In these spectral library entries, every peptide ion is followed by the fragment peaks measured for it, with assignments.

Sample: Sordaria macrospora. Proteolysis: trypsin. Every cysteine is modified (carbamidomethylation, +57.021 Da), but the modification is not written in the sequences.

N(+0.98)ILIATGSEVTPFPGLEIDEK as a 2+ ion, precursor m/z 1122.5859
(170.230,6),
(179.961,7),
(201.123,12) = a2,
(210.026,6),
(229.118,28) = b2,
(229.836,6),
(297.179,9),
(302.915,5),
(342.202,38) = b3,
(391.183,5) = y3,
(391.700,5),
(526.320,9) = b5,
(609.351,14) = b6-18,
(633.297,8) = y5,
(882.446,31) = b9-18,
(900.464,100) = b9,
(1144.584,98) = y10,
(1153.196,10),
(1245.622,47) = y11,
(1344.700,12) = b13,
(1613.098,12),
(1617.761,15),
(1718.806,24),
(1789.708,2),
(1789.789,4),
(1789.870,5) = y17,
(1789.952,5),
(1790.033,3),
(1790.114,1)
P(correct): 98%

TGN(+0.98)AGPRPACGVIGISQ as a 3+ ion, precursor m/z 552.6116
(129.102,7),
(130.050,16) = y1-17,
(136.075,4),
(141.102,3),
(143.118,3),
(147.076,22) = y1,
(147.113,2),
(157.097,2),
(159.076,6) = b2,
(169.098,5),
(169.133,48),
(170.045,2),
(171.112,2),
(173.128,2),
(197.128,100),
(199.071,5),
(200.139,1),
(201.123,4),
(215.139,1),
(216.098,4) = y2-18,
(217.082,11) = y2-17,
(218.150,4),
(227.102,3),
(234.108,28) = y2,
(258.144,3) = internal-GIS,
(261.155,2),
(268.165,4),
(272.124,2),
(296.196,24),
(298.139,1),
(317.130,1) = internal-CGV,
(324.155,2),
(345.140,1) = b4,
(395.189,5),
(405.233,2),
(414.271,29),
(423.224,3),
(454.768,1),
(477.234,1),
(492.229,1),
(494.261,5),
(511.725,3) = b11-18(2+),
(520.732,5) = b11(2+),
(556.270,9),
(570.267,7) = b12(2+),
(589.776,1),
(591.314,4),
(598.784,1),
(622.361,2),
(639.306,1) = internal-PRPACG,
(640.366,41),
(655.317,5) = b7,
(662.351,5),
(680.362,2),
(690.382,2),
(696.326,1),
(711.403,7),
(713.347,2),
(719.394,2),
(767.386,3),
(790.446,1),
(791.437,1),
(795.396,3),
(808.455,97),
(823.399,2) = b9,
(838.438,2),
(866.431,2),
(880.482,1),
(882.386,2),
(899.417,1),
(907.520,19),
(939.406,1),
(947.508,2),
(953.455,1),
(965.501,2),
(981.456,3),
(983.437,1) = b10,
(1006.596,2),
(1010.474,3),
(1036.537,2),
(1038.486,4),
(1040.457,10) = b11,
(1093.525,2),
(1094.547,1),
(1111.533,5) = a12,
(1121.519,3) = b12-18,
(1139.527,18) = b12,
(1151.557,3),
(1196.550,2),
(1208.583,2),
(1224.625,1),
(1252.613,3) = b13,
(1281.642,1) = a14,
(1291.622,3) = b14-18,
(1309.634,13) = b14,
(1310.621,3),
(1405.734,2)
P(correct): 98%

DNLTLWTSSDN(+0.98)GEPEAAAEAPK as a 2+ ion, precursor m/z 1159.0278
(159.089,7) = imm(W),
(185.056,1),
(197.502,1),
(197.522,1),
(212.067,2) = b2-18,
(215.139,6) = internal-LT,
(226.155,4) = y2-18,
(227.104,1) = internal-EP,
(228.134,3) = internal-NL,
(230.077,33) = b2,
(244.165,27) = y2,
(298.139,7) = internal-PEA,
(300.171,3) = internal-LW,
(302.102,1),
(311.172,6),
(315.166,3) = a3,
(315.203,17) = y3,
(343.161,20) = b3,
(369.177,3) = internal-PEAA,
(391.159,1),
(398.206,2),
(399.188,2),
(408.186,3),
(409.173,21),
(424.261,2),
(426.197,69) = b4-18,
(444.202,23) = b4,
(494.259,6),
(502.265,2) = internal-TLWT,
(511.287,3),
(512.281,3),
(515.283,18) = y5,
(522.257,11),
(529.296,2) = a5,
(539.282,44) = b5-18,
(541.268,2),
(557.297,10) = b5,
(558.289,2),
(567.257,1),
(569.255,9) = internal-PEAAAE,
(586.323,17) = y6,
(591.189,2),
(612.288,2),
(622.285,2),
(630.283,2),
(640.296,14),
(657.360,16) = y7,
(680.334,2),
(692.244,3),
(698.355,1),
(708.332,3),
(715.378,2) = a6,
(725.356,2) = b6-18,
(726.346,13) = b6-17,
(743.375,18) = b6,
(744.369,2),
(786.396,1) = y8,
(809.398,2),
(826.398,5) = b7-18,
(827.391,8) = b7-17,
(844.411,9) = b7,
(878.303,2),
(883.268,1),
(883.451,100) = y9,
(913.439,2) = b8-18,
(1012.496,3) = y10,
(1069.516,31) = y11,
(1167.504,2) = y12-17,
(1184.529,15) = y12,
(1212.427,2),
(1230.459,2),
(1299.553,7) = y13,
(1300.590,12),
(1331.514,3),
(1386.598,24) = y14,
(1456.609,5) = y15-17,
(1473.633,44) = y15,
(1557.662,5) = y16-17,
(1574.680,50) = y16,
(1614.690,2),
(1742.655,3),
(1743.733,7) = y17-17,
(1760.786,19) = y17,
(1761.756,47),
(1762.716,3),
(1873.804,9) = b18
P(correct): 99%